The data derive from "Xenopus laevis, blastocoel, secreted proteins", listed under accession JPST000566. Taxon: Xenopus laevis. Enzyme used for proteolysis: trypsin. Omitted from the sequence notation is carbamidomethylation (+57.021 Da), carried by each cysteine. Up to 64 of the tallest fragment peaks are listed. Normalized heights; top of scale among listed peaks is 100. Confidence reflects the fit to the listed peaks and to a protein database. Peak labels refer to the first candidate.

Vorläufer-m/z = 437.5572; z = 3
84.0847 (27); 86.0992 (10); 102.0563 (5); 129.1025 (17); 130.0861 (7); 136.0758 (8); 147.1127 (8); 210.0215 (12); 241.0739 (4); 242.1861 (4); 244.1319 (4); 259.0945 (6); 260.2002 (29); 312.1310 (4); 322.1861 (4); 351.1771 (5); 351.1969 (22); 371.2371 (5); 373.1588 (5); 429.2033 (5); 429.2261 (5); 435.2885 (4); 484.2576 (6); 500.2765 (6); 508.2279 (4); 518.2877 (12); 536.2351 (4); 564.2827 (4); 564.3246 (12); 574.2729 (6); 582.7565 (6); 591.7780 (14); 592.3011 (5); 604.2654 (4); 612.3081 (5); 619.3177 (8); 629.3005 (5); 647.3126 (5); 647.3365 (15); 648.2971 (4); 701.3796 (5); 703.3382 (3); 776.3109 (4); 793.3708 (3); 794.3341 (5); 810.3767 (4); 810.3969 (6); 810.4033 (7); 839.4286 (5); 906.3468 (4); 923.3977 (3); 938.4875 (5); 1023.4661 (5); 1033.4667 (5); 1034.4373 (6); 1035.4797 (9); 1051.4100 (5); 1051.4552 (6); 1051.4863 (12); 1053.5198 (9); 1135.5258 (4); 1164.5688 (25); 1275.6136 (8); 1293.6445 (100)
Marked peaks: 86.10: L/I immonium, 102.06: E immonium, 129.10: y1-H2O, 130.09: y1-NH3, 136.08: Y immonium, 147.11: y1, 242.19: y2-H2O, 260.20: y2, 371.24: y3-H2O, 373.16: b3, 484.26: b4-NH3, 500.28: y4-H2O, 518.29: y4, 536.24: internal-EDKY, 574.27: b9-NH3²⁺, 582.76: b9²⁺, 591.78: y9²⁺, 629.30: y5-H2O, 647.31: b5-NH3, 647.34: y5, 793.37: b6, 810.40: y6, 938.49: y7, 1023.47: a8, 1033.47: b8-H2O, 1034.44: b8-NH3, 1035.48: y8-H2O, 1051.46: b8, 1053.52: y8, 1164.57: b9
Peptide call: KEDKYEEEIK, 0.99
Mods: none
Elemental formula: C57H91N13O22
Mass error: +7.3 ppm
Explained intensity: 45%
Residues the ladder does not order: none